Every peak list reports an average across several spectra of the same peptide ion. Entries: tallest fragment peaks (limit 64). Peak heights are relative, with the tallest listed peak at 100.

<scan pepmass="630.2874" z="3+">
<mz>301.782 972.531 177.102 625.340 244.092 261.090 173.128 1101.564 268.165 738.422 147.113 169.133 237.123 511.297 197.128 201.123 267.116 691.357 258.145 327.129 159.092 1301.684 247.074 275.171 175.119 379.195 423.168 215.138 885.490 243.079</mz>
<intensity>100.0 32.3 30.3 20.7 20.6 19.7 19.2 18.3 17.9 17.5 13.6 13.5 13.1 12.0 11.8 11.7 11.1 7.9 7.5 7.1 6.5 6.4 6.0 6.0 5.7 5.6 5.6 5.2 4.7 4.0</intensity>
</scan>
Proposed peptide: DQTY[+79.9663]SLESFLNHVQK
Est. probability: 0.45
Other possibilities: DQT[+79.9663]YSLESFLNHVQK, 0.40; DQTYS[+79.9663]LESFLNHVQK, 0.10
Protein's organism: Escherichia coli
Fragment assignments for the leading candidate:
ion	m/z
y8	972.53
y5	625.34
b2	244.09
y9	1101.56
y6	738.42
y1	147.11
y4	511.30
y2-NH3	258.15
b3-H2O	327.13
y11	1301.68
y2	275.17
y7	885.49

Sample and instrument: Derived from Escherichia coli. Fragmentation by HCD.